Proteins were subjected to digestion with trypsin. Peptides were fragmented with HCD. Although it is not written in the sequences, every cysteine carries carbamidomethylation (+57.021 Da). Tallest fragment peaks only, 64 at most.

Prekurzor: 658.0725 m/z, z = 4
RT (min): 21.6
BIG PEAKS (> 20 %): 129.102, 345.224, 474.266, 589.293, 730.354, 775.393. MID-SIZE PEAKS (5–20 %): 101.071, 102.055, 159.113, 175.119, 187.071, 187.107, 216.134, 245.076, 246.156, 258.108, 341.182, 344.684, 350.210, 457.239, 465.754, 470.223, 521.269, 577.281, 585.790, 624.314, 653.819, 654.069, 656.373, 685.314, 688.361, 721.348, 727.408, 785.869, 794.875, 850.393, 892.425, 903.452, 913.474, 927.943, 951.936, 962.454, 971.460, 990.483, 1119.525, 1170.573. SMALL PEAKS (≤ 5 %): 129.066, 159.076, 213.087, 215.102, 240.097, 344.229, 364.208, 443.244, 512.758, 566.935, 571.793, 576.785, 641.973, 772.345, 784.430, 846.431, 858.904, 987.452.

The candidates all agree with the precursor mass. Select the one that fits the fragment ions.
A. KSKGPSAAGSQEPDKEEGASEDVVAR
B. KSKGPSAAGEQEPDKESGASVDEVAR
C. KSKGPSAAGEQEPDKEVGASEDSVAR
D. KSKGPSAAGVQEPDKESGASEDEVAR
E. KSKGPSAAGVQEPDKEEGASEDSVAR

B (KSKGPSAAGEQEPDKESGASVDEVAR). Ion matches (b and y): 19 for A, 32 for B, 22 for C, 13 for D and 11 for E.

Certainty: secure
Peak annotations: 101.071 is imm. Q, 102.055 is imm. E, 129.066 is internal AG, 159.076 is internal SA, 159.113 is internal SV-CO, 175.119 is y1, 187.071 is internal GE, 187.107 is internal SV, 213.087 is internal PD, 215.102 is internal VD, 216.134 is b2, 240.097 is internal EQ-H2O, 245.076 is internal DE, 246.156 is y2, 258.108 is internal EQ, 341.182 is internal PDK, 344.229 is b3, 344.684 is y6++, 345.224 is y3, 364.208 is b8++, 457.239 is b10++, 470.223 is internal EPDK, 474.266 is y4, 512.758 is b11-NH3++, 521.269 is b11++, 576.785 is b12-H2O++, 577.281 is b12-NH3++, 585.790 is b12++, 589.293 is y5, 624.314 is y12++, 653.819 is prec-NH3++++, 654.069 is prec-NH3++++ M+1, 656.373 is b7, 688.361 is y6, 721.348 is y14-H2O++, 727.408 is b8, 730.354 is y14++, 775.393 is y7, 784.430 is b9, 785.869 is y15-H2O++, 794.875 is y15++, 846.431 is y8, 850.393 is y16-NH3++, 858.904 is y16++, 892.425 is b18++, 903.452 is y9, 913.474 is b10, 927.943 is b19++, 951.936 is y18++, 962.454 is b20-H2O++, 971.460 is b20++, 987.452 is y19++, 990.483 is y10, 1119.525 is y11, 1170.573 is b12